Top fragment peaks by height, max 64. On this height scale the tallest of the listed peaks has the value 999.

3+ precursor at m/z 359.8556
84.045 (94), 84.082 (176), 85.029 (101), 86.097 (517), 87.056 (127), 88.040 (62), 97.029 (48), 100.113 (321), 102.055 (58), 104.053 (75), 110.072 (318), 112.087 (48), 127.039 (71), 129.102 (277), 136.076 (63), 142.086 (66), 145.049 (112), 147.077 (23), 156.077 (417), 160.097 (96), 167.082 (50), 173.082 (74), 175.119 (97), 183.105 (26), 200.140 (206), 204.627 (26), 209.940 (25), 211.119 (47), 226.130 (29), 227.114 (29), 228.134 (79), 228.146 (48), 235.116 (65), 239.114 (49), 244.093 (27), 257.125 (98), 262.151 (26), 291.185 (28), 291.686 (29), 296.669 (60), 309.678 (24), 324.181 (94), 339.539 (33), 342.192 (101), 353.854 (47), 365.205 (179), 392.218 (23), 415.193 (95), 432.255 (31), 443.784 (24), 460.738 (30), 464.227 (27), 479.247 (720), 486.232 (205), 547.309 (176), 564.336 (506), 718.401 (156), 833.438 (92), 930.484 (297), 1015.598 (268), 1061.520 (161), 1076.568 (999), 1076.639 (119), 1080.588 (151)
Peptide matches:
1) ARHNIAGTTH [0.99]
Mods: none
Bond coverage: 7 of 9
Protein's organism: Homo sapiens
Precursor neutral mass: 1076.545 Da
Stretches of unproven order: A1-R2, G7-T8
Assigned peaks:
86.10: imm L/I
87.06: imm N
110.07: imm H
112.09: imm R-NH3
156.08: y1
183.11: b3 2+
211.12: b2-NH3
228.15: b2
239.11: y2-H2O
257.13: y2
296.67: b5 2+
353.85: precursor-H2O 3+
365.21: b3
415.19: y4
479.25: b4
486.23: y5

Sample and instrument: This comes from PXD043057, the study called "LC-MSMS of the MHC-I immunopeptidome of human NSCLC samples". Sample source (organism): Homo sapiens. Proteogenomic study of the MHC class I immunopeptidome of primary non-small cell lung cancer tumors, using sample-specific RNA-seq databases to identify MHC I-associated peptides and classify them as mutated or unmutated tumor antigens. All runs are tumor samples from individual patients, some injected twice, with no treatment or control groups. The sample: material: lung tumor tissue; clinical group: non-small cell lung carcinoma; extract: MHC class I immunoprecipitation (W6/32), eluted peptides. Undigested sample; no protease applied. The mass spectrometer was orbitrap.